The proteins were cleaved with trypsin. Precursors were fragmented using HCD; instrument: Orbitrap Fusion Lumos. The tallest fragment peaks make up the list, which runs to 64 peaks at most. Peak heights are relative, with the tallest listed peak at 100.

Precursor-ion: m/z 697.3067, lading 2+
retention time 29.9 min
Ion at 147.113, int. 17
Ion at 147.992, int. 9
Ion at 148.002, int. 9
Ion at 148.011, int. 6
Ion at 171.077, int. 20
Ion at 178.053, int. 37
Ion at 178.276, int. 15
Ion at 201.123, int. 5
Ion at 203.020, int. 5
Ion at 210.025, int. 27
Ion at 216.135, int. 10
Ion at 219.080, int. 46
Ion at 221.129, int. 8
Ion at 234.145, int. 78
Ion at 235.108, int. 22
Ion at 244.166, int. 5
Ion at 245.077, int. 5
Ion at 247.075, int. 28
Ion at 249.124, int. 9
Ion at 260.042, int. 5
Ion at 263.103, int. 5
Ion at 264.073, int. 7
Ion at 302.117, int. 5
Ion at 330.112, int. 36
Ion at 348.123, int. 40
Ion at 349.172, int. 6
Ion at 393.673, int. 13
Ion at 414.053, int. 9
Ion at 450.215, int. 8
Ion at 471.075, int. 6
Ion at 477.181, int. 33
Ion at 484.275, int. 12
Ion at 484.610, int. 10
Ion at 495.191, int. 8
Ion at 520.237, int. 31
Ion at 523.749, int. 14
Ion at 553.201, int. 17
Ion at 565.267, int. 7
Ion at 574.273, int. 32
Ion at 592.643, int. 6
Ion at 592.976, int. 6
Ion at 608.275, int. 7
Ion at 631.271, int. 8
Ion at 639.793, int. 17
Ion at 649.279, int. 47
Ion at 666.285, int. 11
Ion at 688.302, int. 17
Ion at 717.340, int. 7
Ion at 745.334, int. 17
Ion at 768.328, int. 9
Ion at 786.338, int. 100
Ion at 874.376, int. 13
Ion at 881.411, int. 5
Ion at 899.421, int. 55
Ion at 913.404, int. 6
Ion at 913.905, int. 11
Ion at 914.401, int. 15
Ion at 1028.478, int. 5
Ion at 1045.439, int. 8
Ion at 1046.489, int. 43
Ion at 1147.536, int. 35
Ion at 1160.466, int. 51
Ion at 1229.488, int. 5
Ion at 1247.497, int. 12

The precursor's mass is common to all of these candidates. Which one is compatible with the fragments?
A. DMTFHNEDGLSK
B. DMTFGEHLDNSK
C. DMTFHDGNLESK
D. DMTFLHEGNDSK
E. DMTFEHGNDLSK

Answer: D
Matched ions (b and y): 14 for A, 14 for B, 14 for C, 23 for D and 14 for E.

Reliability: very strong, 99%
Ion assignments:
- y7, 786.34
- y2, 234.15
- y8, 899.42
- b10, 1160.47
- y6, 649.28
- a2, 219.08
- y9, 1046.49
- b3, 348.12
- b3-H2O, 330.11
- y10, 1147.54
- b4-H2O, 477.18
- y10++, 574.27
- y5, 520.24
- b2, 247.08
- parent-H2O++, 688.30
- b6, 745.33
- y1, 147.11
- y11++, 639.79
- y9++, 523.75
- b7, 874.38
- y7++, 393.67
- b11, 1247.50
- y2-H2O, 216.14
- y7-H2O, 768.33
- int. TF, 249.12
- b9, 1045.44
- b4, 495.19
- y6-H2O, 631.27
- y8++, 450.22
- int. TF-CO, 221.13
- b5, 608.28
- a6, 717.34
- y10-H2O++, 565.27
- y3, 349.17
- b11-H2O, 1229.49
- y9-H2O, 1028.48
- y8-H2O, 881.41